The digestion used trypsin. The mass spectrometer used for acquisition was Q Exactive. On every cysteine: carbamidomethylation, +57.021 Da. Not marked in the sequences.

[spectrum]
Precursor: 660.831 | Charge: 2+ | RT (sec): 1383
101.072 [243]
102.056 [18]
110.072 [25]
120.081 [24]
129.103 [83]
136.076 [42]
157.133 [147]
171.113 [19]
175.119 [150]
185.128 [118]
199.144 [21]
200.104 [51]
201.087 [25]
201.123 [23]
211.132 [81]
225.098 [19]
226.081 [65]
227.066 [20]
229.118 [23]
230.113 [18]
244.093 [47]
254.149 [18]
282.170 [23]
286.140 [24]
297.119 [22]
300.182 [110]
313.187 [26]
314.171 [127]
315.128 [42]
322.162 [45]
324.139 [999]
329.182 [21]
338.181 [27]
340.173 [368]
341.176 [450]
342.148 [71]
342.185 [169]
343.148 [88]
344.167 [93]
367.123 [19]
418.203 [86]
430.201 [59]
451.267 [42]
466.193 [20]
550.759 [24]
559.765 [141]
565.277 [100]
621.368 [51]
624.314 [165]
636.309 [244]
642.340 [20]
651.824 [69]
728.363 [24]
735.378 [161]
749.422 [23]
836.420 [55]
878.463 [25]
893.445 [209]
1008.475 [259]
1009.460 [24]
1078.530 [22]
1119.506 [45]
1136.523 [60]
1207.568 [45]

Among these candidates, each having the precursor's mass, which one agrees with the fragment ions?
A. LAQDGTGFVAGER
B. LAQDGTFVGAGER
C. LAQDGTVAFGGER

Choice C (LAQDGTVAFGGER). b and y ions that find a matching peak: 9 for A, 9 for B and 12 for C.

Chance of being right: 0.99
Fragment annotation: 101.072 Q immonium, 102.056 E immonium, 120.081 F immonium, 157.133 a2, 175.119 y1, 185.128 b2, 226.081 int GGE-H2O, 244.093 int GGE, 313.187 b3, 315.128 int AQD, 329.182 int GTVA, 418.203 y4, 559.765 y11-H2O++, 565.277 y5, 636.309 y6, 651.824 precursor-H2O++, 735.378 y7, 836.420 y8, 893.445 y9, 1008.475 y10, 1119.506 y11-NH3, 1136.523 y11, 1207.568 y12